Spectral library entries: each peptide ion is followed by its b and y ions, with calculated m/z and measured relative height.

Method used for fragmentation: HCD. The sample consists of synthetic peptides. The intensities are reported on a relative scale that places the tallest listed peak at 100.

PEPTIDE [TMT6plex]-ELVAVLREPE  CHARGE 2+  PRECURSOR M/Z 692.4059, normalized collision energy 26
148.0604 3 y1
245.1132 35 y2
359.2128 32 b1
374.1558 2 y3
472.2969 22 b2
505.8316 44 b7²⁺
530.2569 6 y4
570.3529 100 b8²⁺
571.3653 24 b3
618.8793 13 b9²⁺
642.4024 20 b4
741.4708 26 b5
742.4094 7 y6
813.4465 23 y7
854.5549 9 b6
912.5149 17 y8
1010.6560 2 b7
1025.5990 23 y9
1139.6986 2 b8

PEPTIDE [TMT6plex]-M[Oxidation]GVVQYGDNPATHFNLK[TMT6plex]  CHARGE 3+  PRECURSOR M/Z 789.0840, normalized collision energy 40
376.2757 90 y1
377.2056 9 b1
434.2271 10 b2
444.2687 18 y5²⁺
489.3598 44 y2
494.7925 4 y6²⁺
530.3110 3 y7²⁺
533.2955 43 b3
578.8375 6 y8²⁺
603.4027 81 y3
632.3639 36 b4
750.4711 100 y4
760.4225 43 b5
887.5300 37 y5
923.4858 7 b6
980.5073 3 b7
988.5778 19 y6
1059.6149 7 y7
1095.5342 8 b8
1156.6676 12 y8
1209.5771 15 b9

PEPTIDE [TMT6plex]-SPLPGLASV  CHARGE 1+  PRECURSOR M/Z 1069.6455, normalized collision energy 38
205.1183 6 y2
276.1554 2 y3
317.2022 96 b1
389.2395 1 y4
414.2550 19 b2
527.3391 100 b3
543.3137 46 y6
624.3918 3 b4
656.3978 3 y7
681.4133 28 b5
753.4505 3 y8
794.4974 17 b6
865.5345 8 b7
952.5665 3 b8

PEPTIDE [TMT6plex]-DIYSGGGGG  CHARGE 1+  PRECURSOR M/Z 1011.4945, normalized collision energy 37
190.0822 2 y3
247.1037 2 y4
345.1971 100 b1
391.1572 2 y6
458.2812 41 b2
621.3445 28 b3
708.3766 10 b4
765.3980 7 b5
822.4195 6 b6
879.4410 3 b7

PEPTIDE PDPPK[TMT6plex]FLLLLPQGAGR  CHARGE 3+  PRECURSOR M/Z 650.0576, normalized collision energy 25
175.1190 4 y1
213.0870 15 b2
293.1588 13 y6²⁺
349.7008 2 y7²⁺
360.1990 4 y4
382.7289 4 b5²⁺
456.2631 15 b6²⁺
488.2576 2 y5
512.8051 33 b7²⁺
569.3471 38 b8²⁺
585.3104 100 y6
625.8892 51 b9²⁺
682.4312 47 b10²⁺
698.3944 25 y7
764.4504 2 b5
771.4901 2 y12²⁺
811.4785 29 y8
820.0165 15 y13²⁺
868.5428 35 y14²⁺
911.5188 2 b6
924.5625 27 y9
926.0563 4 y15²⁺
1024.6029 2 b7
1037.6466 9 y10
1184.7150 4 y11
1250.7710 2 b9
1363.8551 4 b10

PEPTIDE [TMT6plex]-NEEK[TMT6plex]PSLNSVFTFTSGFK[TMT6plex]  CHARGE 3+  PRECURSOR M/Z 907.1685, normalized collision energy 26
376.2757 18 y1
473.2557 7 b2
480.2817 19 b4²⁺
572.3242 7 b6²⁺
580.3656 27 y3
628.8661 9 b7²⁺
667.3976 37 y4
685.8876 20 b8²⁺
729.4036 25 b9²⁺
768.4453 41 y5
778.9379 100 b10²⁺
852.4720 69 b11²⁺
902.9959 41 b12²⁺
976.5301 33 b13²⁺
1016.5614 22 y7
1027.0540 21 b14²⁺
1070.5699 18 b15²⁺
1099.0807 8 b16²⁺
1163.6299 24 y8

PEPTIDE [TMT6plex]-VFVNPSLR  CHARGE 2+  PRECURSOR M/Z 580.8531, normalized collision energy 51
175.1190 82 y1
288.2030 8 y2
329.2386 81 b1
375.2350 3 y3
472.2878 16 y4
476.3070 100 b2
575.3754 44 b3
586.3307 4 y5
685.3992 2 y6
689.4184 32 b4
832.4676 4 y7

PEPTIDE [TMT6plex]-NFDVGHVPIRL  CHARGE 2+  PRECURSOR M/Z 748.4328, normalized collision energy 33
288.2030 5 y2
344.2131 29 b1
450.2323 18 b6²⁺
491.2816 11 b2
498.3398 43 y4
499.7665 11 b7²⁺
548.2928 2 b8²⁺
597.4083 11 y5
604.8349 5 b9²⁺
606.3085 100 b3
682.8854 37 b10²⁺
705.3769 12 b4
734.4672 8 y6
762.3984 18 b5
791.4886 19 y7
890.5571 72 y8
899.4573 38 b6
998.5257 37 b7
1005.5840 12 y9
1152.6523 12 y10
1208.6625 2 b9

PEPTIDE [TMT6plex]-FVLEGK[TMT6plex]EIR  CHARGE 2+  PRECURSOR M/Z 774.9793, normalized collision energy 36
175.1190 66 y1
288.2030 95 y2
377.2386 100 b1
416.2661 17 y5²⁺
417.2456 5 y3
476.3070 63 b2
480.7874 4 y6²⁺
537.3295 5 y7²⁺
566.8602 7 b6²⁺
586.8636 7 y8²⁺
589.3911 34 b3
631.3815 31 b7²⁺
687.9235 31 b8²⁺
718.4337 47 b4
831.5250 79 y5
960.5676 33 y6
1073.6516 62 y7
1132.7130 13 b6
1172.7201 79 y8
1261.7556 55 b7
1374.8397 46 b8

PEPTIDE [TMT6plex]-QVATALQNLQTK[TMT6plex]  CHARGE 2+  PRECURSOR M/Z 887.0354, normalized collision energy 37
358.2288 100 b1
376.2757 39 y1
457.2972 56 b2
477.3234 45 y2
528.3343 46 b3
605.3820 31 y3
629.3820 41 b4
700.4191 52 b5
718.4661 19 y4
813.5032 31 b6
832.5090 22 y5
941.5618 19 b7
960.5676 17 y6
1055.6046 18 b8
1073.6516 13 y7
1144.6887 10 y8
1168.6887 7 b9
1245.7365 10 y9
1296.7473 4 b10
1316.7736 11 y10
1397.7950 2 b11
1415.8419 8 y11

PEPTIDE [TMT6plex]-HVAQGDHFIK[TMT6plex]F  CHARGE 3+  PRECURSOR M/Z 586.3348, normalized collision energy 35
166.0863 7 y1
333.2003 6 b4²⁺
361.7110 4 b5²⁺
367.2291 24 b1
419.2245 21 b6²⁺
460.7814 17 y5²⁺
466.2975 20 b2
487.7539 100 b7²⁺
523.3442 77 y2
537.3347 24 b3
561.2881 32 b8²⁺
617.8301 8 b9²⁺
636.4282 81 y3
646.3535 11 y9²⁺
665.3932 13 b4
695.8876 7 y10²⁺
722.4147 7 b5
783.4966 62 y4
837.4417 89 b6
920.5555 4 y5
974.5005 5 b7
1092.6040 5 y7

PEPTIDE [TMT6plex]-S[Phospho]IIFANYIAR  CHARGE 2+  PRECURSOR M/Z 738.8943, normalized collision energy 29
175.1190 82 y1
246.1561 11 y2
359.2401 6 y3
397.1686 100 b1
510.2526 8 b2
522.3035 13 y4
623.3367 51 b3
636.3464 18 y5
707.3835 51 y6
770.4051 24 b4
841.4422 14 b5
854.4519 76 y7
955.4852 23 b6
967.5359 64 y8
1080.6200 79 y9
1118.5485 19 b7
1231.6326 9 b8
1302.6697 13 b9

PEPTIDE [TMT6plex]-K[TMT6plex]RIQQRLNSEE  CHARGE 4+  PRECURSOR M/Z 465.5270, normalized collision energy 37
148.0604 100 y1
248.5146 12 b2³⁺
294.2177 3 b1²⁺
328.8955 3 b4³⁺
371.5817 7 b5³⁺
372.2682 7 b2²⁺
423.6154 28 b6³⁺
492.8396 5 b4²⁺
499.3244 41 b8³⁺
528.3350 33 b9³⁺
556.8688 12 b5²⁺
571.3492 67 b10³⁺
875.4218 3 y7